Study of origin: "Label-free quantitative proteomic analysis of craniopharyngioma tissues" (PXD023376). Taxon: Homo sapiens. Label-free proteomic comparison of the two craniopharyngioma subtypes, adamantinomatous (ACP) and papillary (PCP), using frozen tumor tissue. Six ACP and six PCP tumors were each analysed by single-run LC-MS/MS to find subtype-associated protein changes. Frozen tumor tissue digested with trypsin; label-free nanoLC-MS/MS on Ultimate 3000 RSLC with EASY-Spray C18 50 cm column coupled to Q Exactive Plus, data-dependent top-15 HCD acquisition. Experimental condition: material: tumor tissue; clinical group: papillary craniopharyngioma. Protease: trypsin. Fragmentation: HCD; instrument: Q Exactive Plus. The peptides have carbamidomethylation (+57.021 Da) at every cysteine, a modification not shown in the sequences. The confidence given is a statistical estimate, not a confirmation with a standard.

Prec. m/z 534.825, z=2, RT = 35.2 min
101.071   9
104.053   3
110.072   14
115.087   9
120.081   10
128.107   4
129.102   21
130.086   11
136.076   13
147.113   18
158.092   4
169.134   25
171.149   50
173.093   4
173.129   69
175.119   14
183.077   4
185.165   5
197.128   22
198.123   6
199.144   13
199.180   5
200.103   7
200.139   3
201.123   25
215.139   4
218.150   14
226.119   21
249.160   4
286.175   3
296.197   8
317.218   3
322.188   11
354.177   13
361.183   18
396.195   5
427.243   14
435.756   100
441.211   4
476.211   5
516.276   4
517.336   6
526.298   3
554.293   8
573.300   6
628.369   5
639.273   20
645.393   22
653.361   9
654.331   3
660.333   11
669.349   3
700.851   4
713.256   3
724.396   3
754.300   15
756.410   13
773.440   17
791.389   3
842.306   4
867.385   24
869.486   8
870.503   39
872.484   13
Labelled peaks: 147.113 is y(1)+ | 218.150 is y(2)+ | 317.218 is y(3)+ | 517.336 is y(5)+ | 645.393 is y(6)+ | 870.503 is y(8)+ | 435.756 is y(8)++ | 199.144 is b(2)+ | 296.197 is b(3)+ | 129.102 is y(1)-H2O+ | 130.086 is y(1)-NH3+ | 200.139 is y(2)-H2O+ | 201.123 is y(2)-NH3+ | 628.369 is y(6)-NH3+ | 427.243 is y(8)-NH3++ | 171.149 is a(2)+ | 169.134 is VP-CO internal | 197.128 is VP internal | 198.123 is PQ-CO internal | 226.119 is PQ internal | 354.177 is PQQ internal | 441.211 is PQQS internal | 554.293 is PQQSL internal | 653.361 is PQQSLV internal | 101.071 is Imm-Q
Possible peptides:
  VVPQQSLVAK, probability 0.99
Calculated mass: 1067.6339 Da; Matched intensity: 56%; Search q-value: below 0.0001; Protein's organism: Homo sapiens